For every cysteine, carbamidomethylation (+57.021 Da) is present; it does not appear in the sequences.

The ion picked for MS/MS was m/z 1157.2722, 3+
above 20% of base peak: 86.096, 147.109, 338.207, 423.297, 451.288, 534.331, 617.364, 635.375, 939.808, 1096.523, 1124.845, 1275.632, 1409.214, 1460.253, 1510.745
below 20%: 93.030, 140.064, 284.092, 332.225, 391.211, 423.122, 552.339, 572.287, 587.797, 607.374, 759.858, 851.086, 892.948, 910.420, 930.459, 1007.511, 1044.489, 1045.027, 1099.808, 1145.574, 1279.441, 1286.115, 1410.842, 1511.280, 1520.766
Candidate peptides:
#1 [Gln->pyro-Glu]-QLLLTTPGLGEYISGAILFEETLYQSTTDGKK [low]
Fragment matches: 86.096: imm(L/I), 332.225: y3, 338.207: b3, 423.297: a4, 451.288: b4, 534.331: b5-18, 552.339: b5, 635.375: b6-18, 1275.632: y23(2+), 1409.214: y26(2+)

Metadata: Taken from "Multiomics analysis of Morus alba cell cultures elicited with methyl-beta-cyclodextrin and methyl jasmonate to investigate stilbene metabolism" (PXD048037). In terms of species, the sample is from Morus alba. Protease for the digest: trypsin. Fragmentation: CID; instrument: 6550 iFunnel Q-TOF LC/MS.